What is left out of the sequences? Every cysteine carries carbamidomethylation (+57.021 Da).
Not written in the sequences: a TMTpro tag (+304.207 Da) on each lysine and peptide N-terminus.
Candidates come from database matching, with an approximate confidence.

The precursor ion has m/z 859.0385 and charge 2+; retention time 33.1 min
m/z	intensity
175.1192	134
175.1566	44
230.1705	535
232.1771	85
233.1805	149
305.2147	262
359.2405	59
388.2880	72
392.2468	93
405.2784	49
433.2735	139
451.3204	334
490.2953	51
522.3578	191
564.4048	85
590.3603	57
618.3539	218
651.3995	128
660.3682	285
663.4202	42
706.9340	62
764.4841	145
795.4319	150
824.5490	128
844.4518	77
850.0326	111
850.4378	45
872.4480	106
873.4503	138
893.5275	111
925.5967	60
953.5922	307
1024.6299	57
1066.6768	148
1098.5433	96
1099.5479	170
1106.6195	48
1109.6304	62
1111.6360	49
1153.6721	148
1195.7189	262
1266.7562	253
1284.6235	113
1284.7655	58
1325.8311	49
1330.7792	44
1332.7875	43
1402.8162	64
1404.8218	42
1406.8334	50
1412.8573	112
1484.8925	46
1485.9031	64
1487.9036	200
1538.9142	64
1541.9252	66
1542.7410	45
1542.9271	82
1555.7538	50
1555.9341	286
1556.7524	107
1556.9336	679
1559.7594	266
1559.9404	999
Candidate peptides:
1. SKEIEAK [toss-up]
2. SKELEAK [toss-up]
Neutral mass: 1716.062 Da
Fragment ions (best match):
ion	m/z
tag ion	305.21
b1	392.25
y1	451.32
y2	522.36
y3	651.40
y6++	663.42
y4	764.48
b2	824.55
p-H2O++	850.03
y5	893.53
a3	925.60
b3	953.59
b4	1066.68
b5	1195.72
b6	1266.76
y6	1325.83

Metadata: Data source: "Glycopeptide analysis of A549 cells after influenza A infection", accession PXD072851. Digestion: trypsin. Fragmentation mode: HCD.